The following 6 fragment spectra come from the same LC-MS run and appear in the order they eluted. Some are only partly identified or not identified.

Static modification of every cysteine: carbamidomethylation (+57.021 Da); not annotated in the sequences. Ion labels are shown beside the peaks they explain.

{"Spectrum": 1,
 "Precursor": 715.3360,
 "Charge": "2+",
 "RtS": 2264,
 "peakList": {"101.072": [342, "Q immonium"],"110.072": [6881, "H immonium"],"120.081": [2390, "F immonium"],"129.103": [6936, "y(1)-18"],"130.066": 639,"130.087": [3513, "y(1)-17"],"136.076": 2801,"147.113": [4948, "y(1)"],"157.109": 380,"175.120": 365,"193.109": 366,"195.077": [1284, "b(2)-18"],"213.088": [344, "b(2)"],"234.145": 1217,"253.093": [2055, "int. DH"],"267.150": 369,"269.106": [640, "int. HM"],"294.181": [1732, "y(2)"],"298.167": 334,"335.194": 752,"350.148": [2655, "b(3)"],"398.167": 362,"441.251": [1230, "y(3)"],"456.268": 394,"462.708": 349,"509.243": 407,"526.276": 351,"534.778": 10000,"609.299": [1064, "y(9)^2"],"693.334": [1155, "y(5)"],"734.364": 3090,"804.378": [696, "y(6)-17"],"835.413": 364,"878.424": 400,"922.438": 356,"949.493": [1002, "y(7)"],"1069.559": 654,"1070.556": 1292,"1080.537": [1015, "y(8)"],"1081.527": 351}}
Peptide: PDHMKQHDFFK
Est. probability: 0.99

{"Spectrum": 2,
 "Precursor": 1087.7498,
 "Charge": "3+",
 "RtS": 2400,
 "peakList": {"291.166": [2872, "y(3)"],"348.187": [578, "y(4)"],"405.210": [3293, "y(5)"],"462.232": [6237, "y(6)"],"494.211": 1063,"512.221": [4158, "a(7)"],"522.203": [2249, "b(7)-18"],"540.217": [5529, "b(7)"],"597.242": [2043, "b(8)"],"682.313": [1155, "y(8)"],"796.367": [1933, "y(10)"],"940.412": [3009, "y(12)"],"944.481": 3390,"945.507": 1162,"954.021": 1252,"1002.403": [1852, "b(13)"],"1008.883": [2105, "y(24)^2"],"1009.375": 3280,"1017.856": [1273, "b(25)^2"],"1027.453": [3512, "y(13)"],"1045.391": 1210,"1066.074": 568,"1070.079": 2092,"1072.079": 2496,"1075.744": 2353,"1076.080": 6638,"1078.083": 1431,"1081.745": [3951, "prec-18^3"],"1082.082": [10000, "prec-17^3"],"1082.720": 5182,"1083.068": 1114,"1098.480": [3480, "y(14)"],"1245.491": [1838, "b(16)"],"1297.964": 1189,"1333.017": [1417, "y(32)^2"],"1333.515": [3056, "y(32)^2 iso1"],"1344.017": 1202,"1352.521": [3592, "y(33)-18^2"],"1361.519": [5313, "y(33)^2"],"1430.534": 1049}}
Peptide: GGSGGSHGGGSGFGGESGGSYGGGEEASGSGGGYGGGSGK plus a potassium ion in place of a proton (+37.956 Da), site not determined
Est. probability: 0.40

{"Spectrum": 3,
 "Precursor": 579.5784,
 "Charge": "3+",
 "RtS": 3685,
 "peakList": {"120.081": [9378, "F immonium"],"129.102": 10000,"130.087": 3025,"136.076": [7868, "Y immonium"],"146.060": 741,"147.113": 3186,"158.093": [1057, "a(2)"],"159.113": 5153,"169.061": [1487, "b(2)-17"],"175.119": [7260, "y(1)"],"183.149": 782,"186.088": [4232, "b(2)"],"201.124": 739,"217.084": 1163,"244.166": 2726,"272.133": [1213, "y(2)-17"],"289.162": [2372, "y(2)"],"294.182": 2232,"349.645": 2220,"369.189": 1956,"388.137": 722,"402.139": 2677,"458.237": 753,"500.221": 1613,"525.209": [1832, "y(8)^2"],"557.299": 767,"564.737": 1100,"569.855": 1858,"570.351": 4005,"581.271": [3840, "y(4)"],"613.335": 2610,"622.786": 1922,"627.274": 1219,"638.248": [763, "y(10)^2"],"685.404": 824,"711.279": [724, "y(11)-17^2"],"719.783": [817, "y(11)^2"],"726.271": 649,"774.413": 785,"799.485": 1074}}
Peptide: GQIYPEPGFEYENR with a calcium ion in place of two protons (+37.947 Da); the site is not settled
Est. probability: 0.90

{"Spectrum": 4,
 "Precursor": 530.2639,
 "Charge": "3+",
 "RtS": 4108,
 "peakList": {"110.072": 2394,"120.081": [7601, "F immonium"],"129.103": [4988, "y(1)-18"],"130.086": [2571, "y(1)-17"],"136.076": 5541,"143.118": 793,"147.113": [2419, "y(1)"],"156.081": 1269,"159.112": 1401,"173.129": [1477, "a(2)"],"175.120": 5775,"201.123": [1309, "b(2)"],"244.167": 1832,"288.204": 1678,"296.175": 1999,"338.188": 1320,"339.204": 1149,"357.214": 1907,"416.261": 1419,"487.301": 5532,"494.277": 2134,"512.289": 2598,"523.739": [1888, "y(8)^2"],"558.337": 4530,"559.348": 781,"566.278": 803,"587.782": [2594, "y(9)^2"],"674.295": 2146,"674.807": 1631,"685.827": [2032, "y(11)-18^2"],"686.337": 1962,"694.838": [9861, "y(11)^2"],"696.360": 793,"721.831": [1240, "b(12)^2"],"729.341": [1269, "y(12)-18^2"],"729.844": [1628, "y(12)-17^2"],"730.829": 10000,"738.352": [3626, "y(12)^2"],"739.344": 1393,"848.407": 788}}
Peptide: LSVDKNLVEVFCK + a potassium ion in place of a proton (+37.956 Da) (site open)
Est. probability: 0.40

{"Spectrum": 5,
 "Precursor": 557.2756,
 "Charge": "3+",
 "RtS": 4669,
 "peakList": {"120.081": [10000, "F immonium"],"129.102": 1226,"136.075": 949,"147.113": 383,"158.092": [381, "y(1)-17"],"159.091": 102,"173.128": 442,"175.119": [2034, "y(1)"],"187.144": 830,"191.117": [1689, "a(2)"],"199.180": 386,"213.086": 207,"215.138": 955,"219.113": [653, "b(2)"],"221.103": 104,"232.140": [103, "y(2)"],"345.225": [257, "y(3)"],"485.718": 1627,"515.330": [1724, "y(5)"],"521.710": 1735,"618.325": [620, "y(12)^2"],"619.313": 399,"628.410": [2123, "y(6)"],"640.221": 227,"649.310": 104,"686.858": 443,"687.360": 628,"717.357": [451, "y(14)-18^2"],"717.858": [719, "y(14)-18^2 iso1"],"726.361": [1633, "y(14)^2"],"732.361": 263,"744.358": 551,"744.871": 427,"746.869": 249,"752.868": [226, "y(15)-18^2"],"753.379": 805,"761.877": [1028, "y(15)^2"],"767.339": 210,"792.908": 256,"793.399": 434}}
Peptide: FASEVAGVQDLGILGR + a calcium ion in place of two protons (+37.947 Da) (site open)
Est. probability: 0.90

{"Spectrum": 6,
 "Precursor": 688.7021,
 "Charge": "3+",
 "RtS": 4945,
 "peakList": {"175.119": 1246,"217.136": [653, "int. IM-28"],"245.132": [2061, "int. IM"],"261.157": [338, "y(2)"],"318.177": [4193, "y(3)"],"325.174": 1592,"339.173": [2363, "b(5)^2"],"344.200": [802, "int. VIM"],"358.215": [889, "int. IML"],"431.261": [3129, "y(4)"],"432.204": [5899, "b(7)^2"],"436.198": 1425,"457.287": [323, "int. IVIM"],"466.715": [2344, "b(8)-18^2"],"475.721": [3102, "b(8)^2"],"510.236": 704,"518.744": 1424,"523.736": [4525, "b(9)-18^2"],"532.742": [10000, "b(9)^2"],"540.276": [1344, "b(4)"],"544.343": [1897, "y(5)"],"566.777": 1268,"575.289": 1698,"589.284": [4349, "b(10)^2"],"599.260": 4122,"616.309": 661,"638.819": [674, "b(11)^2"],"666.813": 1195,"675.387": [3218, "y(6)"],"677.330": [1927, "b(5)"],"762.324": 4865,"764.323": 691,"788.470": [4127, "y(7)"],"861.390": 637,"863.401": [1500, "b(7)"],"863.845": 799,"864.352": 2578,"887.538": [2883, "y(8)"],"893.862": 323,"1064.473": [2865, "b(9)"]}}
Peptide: [+26.0157]-ELRDHADSNIVIMLIGNK
Est. probability: 0.65

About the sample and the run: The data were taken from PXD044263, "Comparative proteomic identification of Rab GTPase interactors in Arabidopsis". Source organism: Arabidopsis thaliana. Experimental condition: strain: Col-0; material: roots; treatment: naphthyl acetic acid; dose: 5 µM; time: 3 days after treatment (17 days growth); medium: 0.3x Murashige and Skoog, 1% sucrose, liquid; extract: anti-GFP co-immunoprecipitation of crosslinked microsomes. Cleaved with trypsin. Run on Q Exactive.